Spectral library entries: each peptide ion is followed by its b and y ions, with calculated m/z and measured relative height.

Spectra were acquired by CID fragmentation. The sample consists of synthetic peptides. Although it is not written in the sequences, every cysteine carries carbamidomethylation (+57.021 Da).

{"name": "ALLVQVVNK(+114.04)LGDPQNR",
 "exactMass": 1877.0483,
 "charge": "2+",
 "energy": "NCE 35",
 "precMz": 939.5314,
 "masses": [298.213, 397.281, 514.273, 525.340, 596.874, 624.408, 625.385, 629.300, 677.365, 686.322, 723.476, 741.395, 790.929, 799.406, 837.519, 847.471, 904.013, 1041.544, 1079.657, 1155.587, 1192.741, 1249.763, 1254.655, 1353.723, 1364.790, 1481.782, 1589.901, 1703.944],
 "heights": [20, 30, 1000, 30, 20, 90, 30, 110, 10, 290, 90, 40, 30, 190, 30, 40, 10, 70, 90, 160, 150, 60, 130, 60, 390, 40, 20, 20],
 "ion": ["b3+", "b4+", "y4+", "b5+", "b10++", "b6+", "b11++", "y5+", "y11++", "y6+", "b7+", "y12++", "y13++", "y7+", "b8+", "y14++", "y15++", "y8+", "b9+", "y9+", "b10+", "b11+", "y10+", "y11+", "b12+", "y12+", "b14+", "b15+"]}

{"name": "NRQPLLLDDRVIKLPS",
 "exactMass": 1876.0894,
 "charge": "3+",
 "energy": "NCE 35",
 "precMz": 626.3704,
 "masses": [203.103, 271.151, 316.187, 399.210, 406.771, 444.282, 464.285, 521.798, 557.366, 609.347, 611.339, 660.873, 717.415, 722.431, 739.951, 781.462, 835.515, 838.004, 950.542, 1065.569],
 "heights": [319, 14, 87, 29, 116, 29, 391, 14, 14, 72, 87, 43, 261, 43, 29, 1000, 29, 1000, 478, 72],
 "ion": ["y2+", "b2+", "y3+", "b3+", "y7++", "y4+", "y8++", "y9++", "y5+", "b5+", "b10++", "b11++", "b12++", "b6+", "y13++", "b13++", "b7+", "b14++", "b8+", "b9+"]}

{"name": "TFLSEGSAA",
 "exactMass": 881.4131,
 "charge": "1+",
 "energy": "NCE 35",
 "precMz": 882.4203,
 "masses": [362.207, 434.188, 521.220, 578.282, 634.304, 635.304, 722.336, 793.373],
 "heights": [35, 88, 211, 158, 158, 70, 298, 1000],
 "ion": ["b3+", "y5+", "y6+", "b5+", "y7+", "b6+", "b7+", "b8+"]}

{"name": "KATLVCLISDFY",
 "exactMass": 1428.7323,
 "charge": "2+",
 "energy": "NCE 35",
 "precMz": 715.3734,
 "masses": [329.150, 414.271, 444.177, 493.789, 513.340, 531.209, 551.302, 624.836, 644.293, 673.370, 757.377, 786.454, 899.538, 917.407, 986.570, 1016.476, 1101.597, 1248.666],
 "heights": [276, 69, 69, 34, 586, 379, 276, 896, 241, 69, 69, 241, 1000, 414, 172, 69, 517, 207],
 "ion": ["y2+", "b4+", "y3+", "b9++", "b5+", "y4+", "b10++", "b11++", "y5+", "b6+", "y6+", "b7+", "b8+", "y7+", "b9+", "y8+", "b10+", "b11+"]}

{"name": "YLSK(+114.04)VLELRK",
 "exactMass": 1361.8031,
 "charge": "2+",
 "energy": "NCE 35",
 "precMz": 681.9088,
 "masses": [277.155, 303.214, 329.716, 364.187, 416.298, 500.319, 543.835, 545.341, 600.377, 606.325, 608.856, 658.425, 705.393, 757.493, 818.477, 947.520, 999.631, 1060.604, 1086.663, 1199.747, 1216.705],
 "heights": [100, 100, 60, 30, 310, 120, 1000, 390, 180, 110, 130, 530, 140, 400, 190, 180, 80, 100, 310, 10, 80],
 "ion": ["b2+", "y2+", "y5++", "b3+", "y3+", "y7++", "y8++", "y4+", "y9++", "b4+", "b9++", "y5+", "b5+", "y6+", "b6+", "b7+", "y7+", "b8+", "y8+", "y9+", "b9+"]}

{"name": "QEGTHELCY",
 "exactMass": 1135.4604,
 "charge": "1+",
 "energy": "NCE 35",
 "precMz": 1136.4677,
 "masses": [553.237, 584.238, 682.279, 721.297, 795.363, 822.345, 879.367, 955.394, 1008.409],
 "heights": [125, 62, 375, 562, 906, 125, 1000, 875, 31],
 "ion": ["b5+", "y4+", "b6+", "y5+", "b7+", "y6+", "y7+", "b8+", "y8+"]}

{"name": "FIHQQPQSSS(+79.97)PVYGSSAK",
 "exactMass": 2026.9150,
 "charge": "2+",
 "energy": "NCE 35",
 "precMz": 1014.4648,
 "masses": [305.182, 392.214, 398.219, 449.235, 526.277, 527.259, 531.729, 575.245, 610.758, 612.299, 639.274, 654.336, 687.800, 708.819, 711.367, 751.389, 790.351, 808.420, 862.377, 879.447, 884.389, 905.893, 940.931, 941.412, 966.479, 975.418, 1053.511, 1062.450, 1149.482, 1220.510, 1277.541, 1374.594, 1416.631, 1579.694, 1723.748],
 "heights": [20, 30, 170, 280, 280, 50, 10, 50, 20, 370, 10, 920, 30, 40, 80, 20, 70, 1000, 70, 140, 570, 270, 60, 160, 950, 130, 70, 100, 120, 30, 130, 990, 190, 150, 30],
 "ion": ["y3+", "y4+", "b3+", "y5+", "b4+", "b9++", "y10++", "y11++", "b10++", "y6+", "y12++", "b5+", "y13++", "b12++", "y7+", "b6+", "b13++", "y8+", "b15++", "b7+", "y16++", "b16++", "y17++", "b17++", "b8+", "y9+", "b9+", "y10+", "y11+", "b10+", "y12+", "y13+", "b12+", "b13+", "b15+"]}

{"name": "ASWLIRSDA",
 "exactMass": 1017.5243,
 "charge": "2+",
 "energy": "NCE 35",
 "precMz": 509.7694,
 "masses": [159.076, 205.082, 281.153, 292.114, 345.156, 364.216, 407.732, 430.735, 448.215, 458.240, 465.246, 474.251, 561.299, 571.324, 674.383, 727.425, 814.457, 860.462, 929.484],
 "heights": [90, 20, 20, 70, 180, 30, 10, 880, 410, 350, 430, 120, 1000, 200, 440, 190, 50, 160, 30],
 "ion": ["b2+", "y2+", "y5++", "y3+", "b3+", "b6++", "b7++", "y7++", "y4+", "b4+", "b8++", "y8++", "y5+", "b5+", "y6+", "b6+", "b7+", "y7+", "b8+"]}